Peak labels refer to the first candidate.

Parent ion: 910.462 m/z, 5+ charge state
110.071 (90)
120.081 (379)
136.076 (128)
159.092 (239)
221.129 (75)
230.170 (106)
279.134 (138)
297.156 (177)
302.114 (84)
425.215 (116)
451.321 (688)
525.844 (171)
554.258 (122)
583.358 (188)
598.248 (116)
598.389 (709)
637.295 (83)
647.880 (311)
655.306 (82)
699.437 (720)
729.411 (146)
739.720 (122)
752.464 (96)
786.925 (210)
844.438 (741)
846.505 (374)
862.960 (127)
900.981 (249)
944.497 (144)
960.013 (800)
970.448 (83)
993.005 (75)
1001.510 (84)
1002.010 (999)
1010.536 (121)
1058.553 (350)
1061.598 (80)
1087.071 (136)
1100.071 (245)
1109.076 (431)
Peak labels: 120.08 is immonium F, 136.08 is immonium Y, 159.09 is immonium W, 297.16 is PAQ internal, 302.11 is DW internal, 425.22 is PAQQ internal, 451.32 is y1, 525.84 is b4^2, 554.26 is PAQQE internal, 583.36 is b5^2, 598.39 is y2, 647.88 is b6^2, 655.31 is PAQQET internal, 699.44 is y3, 729.41 is b7^2, 786.93 is b8^2, 844.44 is b9^2, 846.51 is y4, 900.98 is b10^2, 944.50 is b11^2, 993.01 is b12-H2O^2, 1002.01 is b12^2, 1058.55 is b13^2, 1061.60 is y6, 1100.07 is b14-H2O^2, 1109.08 is b14^2
First choice: (tmtpro)-EALK(tmtpro)DEYDDLSDLTPAQQETLSDWDSQFTFK(tmtpro)
Match probability: 99%
Mods: a TMTpro tag on the N-terminus, a TMTpro tag on K4 and a TMTpro tag on K31
Chemical formula: C184[13C]21H310N40[15N]6O69
Calculated monoisotopic mass: 4547.2689 Da
Intensity explained: 79%
Bonds covered: 16 of 30
Protein's organism: Mus musculus

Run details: The study covers Acyrthosiphon pisum and Mus musculus. Sample details: material: tissue membrane protein fraction (pooled TMT mix of six tissues); tmt channels: kidney, heart, brain, liver, brown adipose tissue, white adipose tissue (2 replicates each), tissue mixture; extract: SDC-ACE enriched de-palmitoylated peptides; method: TMTpro labelling, high pH RP fractionation, Orbitrap Exploris 480, HCD; fraction: high pH fraction 04. The proteins had been digested by trypsin. These are HCD spectra.